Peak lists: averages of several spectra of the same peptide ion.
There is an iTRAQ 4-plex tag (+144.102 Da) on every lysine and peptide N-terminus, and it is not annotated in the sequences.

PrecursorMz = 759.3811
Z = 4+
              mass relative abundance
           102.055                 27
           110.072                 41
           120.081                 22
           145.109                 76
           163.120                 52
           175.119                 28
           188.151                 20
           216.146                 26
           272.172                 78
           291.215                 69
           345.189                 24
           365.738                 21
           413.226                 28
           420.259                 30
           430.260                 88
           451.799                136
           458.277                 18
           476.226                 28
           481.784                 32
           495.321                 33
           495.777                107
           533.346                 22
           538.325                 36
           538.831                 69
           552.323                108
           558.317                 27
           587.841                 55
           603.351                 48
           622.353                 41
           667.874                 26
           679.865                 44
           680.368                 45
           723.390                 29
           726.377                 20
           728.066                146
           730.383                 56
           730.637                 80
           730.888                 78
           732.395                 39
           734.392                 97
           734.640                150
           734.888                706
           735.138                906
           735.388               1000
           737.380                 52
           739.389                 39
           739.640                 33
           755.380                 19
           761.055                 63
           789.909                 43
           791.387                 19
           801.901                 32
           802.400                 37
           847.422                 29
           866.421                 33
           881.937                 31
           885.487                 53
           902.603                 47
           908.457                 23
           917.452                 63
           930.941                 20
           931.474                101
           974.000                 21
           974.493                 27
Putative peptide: AEIKEMLAS[Phospho]DDEEESSPKIEK (0.99)
Modifications: phosphorylation on S9; Chemical formula: C115[13C]12H213N28[15N]4O48PS; Monoisotopic mass: 3033.4952 Da; Bonds covered: 18 of 20; Source protein: Nexilin (Nexn, Q7TPW1); Location: 8-28; Protein's organism: Mus musculus
Annotation: 102.055 (imm(E)); 145.109 (tag ion); 188.151 (a1); 216.146 (b1); 291.215 (y1); 345.189 (b2); 365.738 (b4²⁺); 420.259 (y2); 430.260 (b5²⁺); 451.799 (y5²⁺); 458.277 (b3); 495.777 (b6²⁺); 533.346 (y3); 538.831 (y7²⁺); 552.323 (b7²⁺); 587.841 (b8²⁺); 603.351 (y8²⁺); 622.353 (b9-H3PO4²⁺); 667.874 (y9²⁺); 679.865 (b10-H3PO4²⁺); 680.368 (b10-H3PO4²⁺+i); 723.390 (y10-H2O²⁺); 732.395 (y10²⁺); 734.888 (parent-H3PO4⁴⁺); 735.138 (parent-H3PO4⁴⁺+i); 735.388 (parent-H3PO4⁴⁺+2i); 737.380 (b11-H3PO4²⁺); 789.909 (y11²⁺); 801.901 (b12-H3PO4²⁺); 802.400 (b12-H3PO4²⁺+i); 847.422 (y12²⁺); 866.421 (b13-H3PO4²⁺); 881.937 (y13-H3PO4²⁺); 917.452 (y14-H3PO4²⁺); 974.000 (y15-H3PO4²⁺); 974.493 (y15-H3PO4²⁺+i)

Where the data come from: The sample was obtained from Mus musculus. These are HCD spectra.